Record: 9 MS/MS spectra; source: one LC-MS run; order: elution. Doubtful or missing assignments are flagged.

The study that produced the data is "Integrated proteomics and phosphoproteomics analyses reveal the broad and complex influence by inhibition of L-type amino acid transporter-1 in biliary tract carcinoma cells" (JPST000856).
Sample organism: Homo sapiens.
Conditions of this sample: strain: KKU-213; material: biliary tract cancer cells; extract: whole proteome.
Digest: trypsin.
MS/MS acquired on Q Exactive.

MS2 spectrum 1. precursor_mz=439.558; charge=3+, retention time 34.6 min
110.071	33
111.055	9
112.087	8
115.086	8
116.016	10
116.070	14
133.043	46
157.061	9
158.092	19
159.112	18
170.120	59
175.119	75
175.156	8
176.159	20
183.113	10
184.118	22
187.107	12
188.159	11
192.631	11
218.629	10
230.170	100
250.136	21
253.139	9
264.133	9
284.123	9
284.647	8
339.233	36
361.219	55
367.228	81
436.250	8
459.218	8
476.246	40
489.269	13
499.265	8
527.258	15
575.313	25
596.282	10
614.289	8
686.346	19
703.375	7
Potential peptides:
* [+229.1629]-HC[+57.0215]SQVDSVR (0.99)
Theoretical neutral mass: 1315.6506 Da | Bond coverage: 7 of 8 | Species: Homo sapiens | Stretches of unproven order: S7-V8
Peaks accounted for: 110.07 imm. H, 112.09 imm. R-NH3, 133.04 imm. C(cam), 158.09 y1-NH3, 159.11 internal SV-CO, 175.12 y1, 184.12 b1²⁺, 187.11 internal SV, 230.17 whole tag, 264.13 b2²⁺, 339.23 a1, 361.22 y3, 367.23 b1, 459.22 y4-NH3, 476.25 y4, 499.27 a2, 527.26 b2, 575.31 y5, 596.28 b3-H2O, 614.29 b3, 686.35 y6-NH3, 703.38 y6

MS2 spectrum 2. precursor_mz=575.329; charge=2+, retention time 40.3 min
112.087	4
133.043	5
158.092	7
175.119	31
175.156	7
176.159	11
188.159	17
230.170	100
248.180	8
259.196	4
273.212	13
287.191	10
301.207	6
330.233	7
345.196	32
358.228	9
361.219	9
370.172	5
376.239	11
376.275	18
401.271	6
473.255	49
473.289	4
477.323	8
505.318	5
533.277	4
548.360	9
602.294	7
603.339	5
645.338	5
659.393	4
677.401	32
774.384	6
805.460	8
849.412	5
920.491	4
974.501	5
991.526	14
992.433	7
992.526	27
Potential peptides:
* [+229.1629]-GAATDEK[+229.1629] (0.45)
Peaks accounted for: 230.17 whole tag, 259.20 a1, 287.19 b1, 330.23 a2, 358.23 b2, 376.28 y1, 401.27 a3, 505.32 y2, 645.34 b5, 774.38 b6

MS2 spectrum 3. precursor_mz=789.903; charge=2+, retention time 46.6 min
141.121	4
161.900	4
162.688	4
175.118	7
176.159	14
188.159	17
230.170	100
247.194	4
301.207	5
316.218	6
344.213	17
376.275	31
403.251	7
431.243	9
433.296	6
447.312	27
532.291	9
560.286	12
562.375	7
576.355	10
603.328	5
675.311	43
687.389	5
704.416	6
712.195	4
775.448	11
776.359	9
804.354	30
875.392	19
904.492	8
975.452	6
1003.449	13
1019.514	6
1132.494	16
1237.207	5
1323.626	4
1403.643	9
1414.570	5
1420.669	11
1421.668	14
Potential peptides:
* [+229.1629]-NSEDEAQEAK[+229.1629] (0.99)
Theoretical neutral mass: 1577.7939 Da | Bond coverage: 9 of 9 | Species: Homo sapiens | Stretches of unproven order: none
Peaks accounted for: 230.17 whole tag, 316.22 a1, 344.21 b1, 376.28 y1, 403.25 a2, 431.24 b2, 447.31 y2, 532.29 a3, 560.29 b3, 576.36 y3, 675.31 b4, 687.39 y4-NH3, 704.42 y4, 775.45 y5, 776.36 a5, 804.35 b5, 875.39 b6, 904.49 y6, 975.45 a7, 1003.45 b7, 1019.51 y7, 1132.49 b8

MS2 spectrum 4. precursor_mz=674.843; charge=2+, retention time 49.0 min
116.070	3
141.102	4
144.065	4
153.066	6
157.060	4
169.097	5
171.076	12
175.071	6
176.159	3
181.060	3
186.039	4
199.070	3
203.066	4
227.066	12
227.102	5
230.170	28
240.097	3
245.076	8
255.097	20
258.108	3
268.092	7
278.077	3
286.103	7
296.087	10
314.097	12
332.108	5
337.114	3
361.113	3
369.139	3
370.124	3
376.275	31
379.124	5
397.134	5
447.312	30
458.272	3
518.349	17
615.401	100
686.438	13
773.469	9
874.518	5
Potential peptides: no reliable match

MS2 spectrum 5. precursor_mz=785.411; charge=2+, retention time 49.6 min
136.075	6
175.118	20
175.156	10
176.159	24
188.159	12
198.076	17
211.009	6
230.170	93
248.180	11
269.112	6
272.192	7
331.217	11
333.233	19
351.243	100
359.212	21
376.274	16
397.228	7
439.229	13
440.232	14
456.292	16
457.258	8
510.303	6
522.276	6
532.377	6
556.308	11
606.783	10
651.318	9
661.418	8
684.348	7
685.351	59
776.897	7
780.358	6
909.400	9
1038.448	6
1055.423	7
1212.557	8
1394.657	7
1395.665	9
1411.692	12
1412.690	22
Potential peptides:
* [+229.1629]-EYEEEERK[+229.1629] (0.99)
Theoretical neutral mass: 1568.8088 Da | Bond coverage: 7 of 7 | Species: Homo sapiens | Stretches of unproven order: none
Peaks accounted for: 136.08 imm. Y, 230.17 whole tag, 331.22 a1, 359.21 b1, 376.27 y1, 522.28 b2, 532.38 y2, 651.32 b3, 661.42 y3, 776.90 p-NH3²⁺, 780.36 b4, 909.40 b5, 1038.45 b6

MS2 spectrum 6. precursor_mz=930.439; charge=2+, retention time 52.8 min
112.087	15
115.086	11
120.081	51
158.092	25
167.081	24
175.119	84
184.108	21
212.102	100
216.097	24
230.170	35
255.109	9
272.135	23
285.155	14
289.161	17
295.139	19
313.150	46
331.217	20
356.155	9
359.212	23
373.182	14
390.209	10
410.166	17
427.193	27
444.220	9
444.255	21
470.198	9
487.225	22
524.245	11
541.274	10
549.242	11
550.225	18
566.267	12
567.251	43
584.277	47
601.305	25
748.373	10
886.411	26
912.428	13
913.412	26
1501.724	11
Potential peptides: not identified

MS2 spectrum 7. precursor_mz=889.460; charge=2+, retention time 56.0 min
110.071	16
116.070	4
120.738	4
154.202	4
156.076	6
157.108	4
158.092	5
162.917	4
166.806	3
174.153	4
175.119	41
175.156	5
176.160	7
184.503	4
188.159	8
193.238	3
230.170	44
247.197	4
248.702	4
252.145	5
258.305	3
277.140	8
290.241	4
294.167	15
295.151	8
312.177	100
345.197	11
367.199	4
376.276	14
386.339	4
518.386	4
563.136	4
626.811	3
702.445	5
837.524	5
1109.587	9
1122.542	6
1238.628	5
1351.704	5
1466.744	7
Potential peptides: none found

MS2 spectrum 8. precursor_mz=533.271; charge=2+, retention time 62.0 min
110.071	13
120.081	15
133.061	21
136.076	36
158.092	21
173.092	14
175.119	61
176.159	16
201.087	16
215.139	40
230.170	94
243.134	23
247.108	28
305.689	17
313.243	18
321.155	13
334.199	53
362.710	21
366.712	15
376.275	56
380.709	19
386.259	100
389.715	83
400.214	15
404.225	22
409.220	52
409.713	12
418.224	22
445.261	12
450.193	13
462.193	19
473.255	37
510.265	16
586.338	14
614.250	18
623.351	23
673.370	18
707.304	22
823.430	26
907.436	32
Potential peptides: not identified

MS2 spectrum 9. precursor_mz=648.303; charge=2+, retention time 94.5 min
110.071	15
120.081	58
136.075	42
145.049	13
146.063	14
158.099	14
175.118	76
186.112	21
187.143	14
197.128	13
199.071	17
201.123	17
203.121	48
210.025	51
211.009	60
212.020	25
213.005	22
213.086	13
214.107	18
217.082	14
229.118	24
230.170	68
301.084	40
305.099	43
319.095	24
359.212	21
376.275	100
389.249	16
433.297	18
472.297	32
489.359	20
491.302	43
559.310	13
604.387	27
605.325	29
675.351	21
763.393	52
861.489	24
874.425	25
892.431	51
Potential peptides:
* [+42.0106]-MMVESASETIR (0.90)
Theoretical neutral mass: 1294.5897 Da | Bond coverage: 6 of 10 | Species: Homo sapiens | Stretches of unproven order: M1-M2, S5-A6, S7-E8, T9-I10
Peaks accounted for: 146.06 a1, 175.12 y1, 305.10 b2, 389.25 y3, 605.33 y5, 763.39 y7, 874.43 y8-H2O, 892.43 y8